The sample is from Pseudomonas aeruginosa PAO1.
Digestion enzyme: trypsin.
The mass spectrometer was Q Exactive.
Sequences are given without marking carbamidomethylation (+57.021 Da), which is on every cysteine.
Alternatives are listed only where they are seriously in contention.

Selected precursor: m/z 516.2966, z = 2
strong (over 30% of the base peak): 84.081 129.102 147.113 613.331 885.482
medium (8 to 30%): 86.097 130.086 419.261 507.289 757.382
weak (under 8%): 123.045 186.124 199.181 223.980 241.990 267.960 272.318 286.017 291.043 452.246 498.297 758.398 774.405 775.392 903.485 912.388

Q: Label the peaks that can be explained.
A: {"147.113": "y1", "419.261": "y4", "613.331": "b5", "757.382": "b7", "885.482": "b8", "129.102": "y1-H2O", "130.086": "y1-NH3", "199.181": "a2", "507.289": "parent-H2O 2+", "186.124": "internal GK", "84.081": "imm K-NH3", "86.097": "imm L/I"}

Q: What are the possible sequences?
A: IIRDDSGKK 0.98

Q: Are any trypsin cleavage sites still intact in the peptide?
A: 2, C-terminal to R3 and K8.

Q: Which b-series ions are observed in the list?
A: b5, b7 and b8.

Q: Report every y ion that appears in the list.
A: y1 and y4.

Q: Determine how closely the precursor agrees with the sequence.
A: Since the calculated m/z is 516.2958, the error works out to +1.5 ppm.